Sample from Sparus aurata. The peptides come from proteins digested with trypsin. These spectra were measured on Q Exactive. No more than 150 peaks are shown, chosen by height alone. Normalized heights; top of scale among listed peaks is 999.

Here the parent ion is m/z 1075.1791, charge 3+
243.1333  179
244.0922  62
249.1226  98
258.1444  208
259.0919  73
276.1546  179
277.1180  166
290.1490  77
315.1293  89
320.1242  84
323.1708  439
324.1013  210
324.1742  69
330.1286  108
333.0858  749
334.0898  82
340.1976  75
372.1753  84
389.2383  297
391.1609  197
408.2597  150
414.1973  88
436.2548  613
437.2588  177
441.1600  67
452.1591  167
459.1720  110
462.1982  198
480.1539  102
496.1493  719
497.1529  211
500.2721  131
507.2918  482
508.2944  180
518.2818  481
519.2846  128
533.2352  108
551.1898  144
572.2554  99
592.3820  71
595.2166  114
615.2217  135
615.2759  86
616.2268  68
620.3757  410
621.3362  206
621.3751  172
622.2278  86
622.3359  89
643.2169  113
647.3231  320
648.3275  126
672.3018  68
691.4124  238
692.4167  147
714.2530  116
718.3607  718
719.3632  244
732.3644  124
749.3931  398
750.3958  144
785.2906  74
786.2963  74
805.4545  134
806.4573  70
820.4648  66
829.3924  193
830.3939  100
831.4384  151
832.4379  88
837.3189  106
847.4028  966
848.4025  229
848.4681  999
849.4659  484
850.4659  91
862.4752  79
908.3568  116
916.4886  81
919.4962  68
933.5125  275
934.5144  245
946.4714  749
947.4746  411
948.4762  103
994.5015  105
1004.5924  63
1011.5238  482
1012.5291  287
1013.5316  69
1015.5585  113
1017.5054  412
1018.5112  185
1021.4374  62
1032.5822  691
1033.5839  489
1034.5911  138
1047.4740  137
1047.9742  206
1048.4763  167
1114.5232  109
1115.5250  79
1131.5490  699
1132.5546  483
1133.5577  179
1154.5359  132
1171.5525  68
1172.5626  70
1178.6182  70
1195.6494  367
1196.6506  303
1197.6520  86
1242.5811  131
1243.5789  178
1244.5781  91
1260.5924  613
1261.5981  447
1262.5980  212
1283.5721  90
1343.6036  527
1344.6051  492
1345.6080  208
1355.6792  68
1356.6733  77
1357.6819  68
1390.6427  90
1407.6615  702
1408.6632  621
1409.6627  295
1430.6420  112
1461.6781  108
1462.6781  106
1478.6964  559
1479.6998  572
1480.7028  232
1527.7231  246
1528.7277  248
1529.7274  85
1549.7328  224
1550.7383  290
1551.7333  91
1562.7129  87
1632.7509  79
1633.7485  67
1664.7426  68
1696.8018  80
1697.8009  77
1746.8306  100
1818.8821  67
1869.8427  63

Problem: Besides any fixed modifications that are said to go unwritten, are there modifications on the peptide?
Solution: Yep: carbamidomethylation on C13.

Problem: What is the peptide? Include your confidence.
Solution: ALPPQIANGAVYC[Carbamidomethyl]GDFAAFENAVEAEELEK
Match probability: 99%
Next best: n/a

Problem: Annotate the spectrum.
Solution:
243.13	int. EL
244.09	int. EN
249.12	int. FE-CO
258.14	y2-H2O
259.09	int. EE
276.15	y2
277.12	int. FE
290.15	int. FAA
315.13	int. ENA
320.12	int. GDF
323.17	int. PPQ
324.10	int. YC[Carbamidomethyl]
324.17	int. PPQ iso1
330.13	int. EAE
333.09	int. C[Carbamidomethyl]GD
334.09	int. C[Carbamidomethyl]GD iso1
372.18	int. EEL
389.24	y3
391.16	int. FEN
414.20	int. ENAV
436.25	int. LPPQ
437.26	int. LPPQ iso1
459.17	int. EAEE
462.20	int. AFEN
480.15	int. C[Carbamidomethyl]GDF
496.15	int. YC[Carbamidomethyl]GD
497.15	int. YC[Carbamidomethyl]GD iso1
500.27	y4-H2O
507.29	b5
508.29	b5 iso1
518.28	y4
519.28	y4 iso1
592.38	a6
620.38	b6
621.34	int. PPQIAN
621.38	b6 iso1
622.34	int. PPQIAN iso1
647.32	y5
648.33	y5 iso1
691.41	b7
692.42	b7 iso1
718.36	y6
719.36	y6 iso1
805.45	b8
806.46	b8 iso1
829.39	y7-H2O
830.39	y7-H2O iso1
847.40	y7
848.40	y7 iso1
862.48	b9
916.49	b10-NH3
933.51	b10
934.51	b10 iso1
946.47	y8
947.47	y8 iso1
948.48	y8 iso2
1004.59	a11
1015.56	b11-NH3
1017.51	y9
1018.51	y9 iso1
1032.58	b11
1033.58	b11 iso1
1034.59	b11 iso2
1114.52	y10-NH3
1115.53	y10-NH3 iso1
1131.55	y10
1132.55	y10 iso1
1133.56	y10 iso2
1178.62	b12-NH3
1195.65	b12
1196.65	b12 iso1
1197.65	b12 iso2
1242.58	y11-H2O
1243.58	y11-H2O iso1
1244.58	y11-H2O iso2
1260.59	y11
1261.60	y11 iso1
1262.60	y11 iso2
1355.68	b13
1356.67	b13 iso1
1357.68	b13 iso2
1390.64	y12-NH3
1407.66	y12
1408.66	y12 iso1
1409.66	y12 iso2
1461.68	y13-NH3
1462.68	y13-NH3 iso1
1478.70	y13
1479.70	y13 iso1
1480.70	y13 iso2
1527.72	b15
1528.73	b15 iso1
1529.73	b15 iso2
1549.73	y14
1550.74	y14 iso1
1551.73	y14 iso2
1696.80	y15
1697.80	y15 iso1

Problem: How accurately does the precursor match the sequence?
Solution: The expected m/z is 1075.1799, making the error -0.8 ppm.

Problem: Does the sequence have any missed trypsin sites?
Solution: Zero missed sites.

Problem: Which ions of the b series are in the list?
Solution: b5, b6, b7, b8, b9, b10, b11, b12, b13 and b15.

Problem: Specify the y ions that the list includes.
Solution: y2, y3, y4, y5, y6, y7, y8, y9, y10, y11, y12, y13, y14 and y15.